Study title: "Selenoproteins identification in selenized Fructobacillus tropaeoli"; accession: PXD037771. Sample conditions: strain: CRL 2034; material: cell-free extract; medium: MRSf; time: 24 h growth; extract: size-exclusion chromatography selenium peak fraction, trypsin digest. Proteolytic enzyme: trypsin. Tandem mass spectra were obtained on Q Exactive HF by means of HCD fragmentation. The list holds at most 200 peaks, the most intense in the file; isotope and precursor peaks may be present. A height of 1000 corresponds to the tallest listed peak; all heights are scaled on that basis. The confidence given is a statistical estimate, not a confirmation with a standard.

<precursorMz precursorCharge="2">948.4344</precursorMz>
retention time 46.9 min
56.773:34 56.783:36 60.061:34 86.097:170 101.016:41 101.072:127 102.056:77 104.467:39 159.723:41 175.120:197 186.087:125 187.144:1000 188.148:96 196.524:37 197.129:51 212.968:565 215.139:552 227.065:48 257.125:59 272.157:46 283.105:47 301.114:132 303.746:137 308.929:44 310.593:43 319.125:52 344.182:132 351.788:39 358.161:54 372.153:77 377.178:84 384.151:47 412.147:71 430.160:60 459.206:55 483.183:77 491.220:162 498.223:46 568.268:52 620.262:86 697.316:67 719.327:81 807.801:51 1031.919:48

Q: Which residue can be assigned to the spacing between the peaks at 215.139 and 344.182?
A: The match is glutamate (E): gap 129.043, residue mass 129.043.

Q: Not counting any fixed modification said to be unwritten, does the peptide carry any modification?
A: Modifications to report: none.

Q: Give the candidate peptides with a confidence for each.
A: TLEDGQAVTFDVENSDR
Estimated probability: 99%

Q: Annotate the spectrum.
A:
y1	175.120
y3	377.178
y4	491.220
y5	620.262
y6	719.327
b2	215.139
b3	344.182
b4	459.206
b2-H2O	197.129
b5-H2O	498.223
b7-H2O	697.316
a2	187.144
GQ internal	186.087
GQA internal	257.125
DGQ internal	301.114
LED internal	358.161
DGQA internal	372.153
EDGQ internal	430.160
Imm-L/I	86.097
Imm-Q	101.072
Imm-E	102.056
a2 M+1	188.148

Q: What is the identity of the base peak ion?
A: The ion observed at m/z 187.144 is a2. It represents the first 2 residues (TL), charge 1+, minus CO.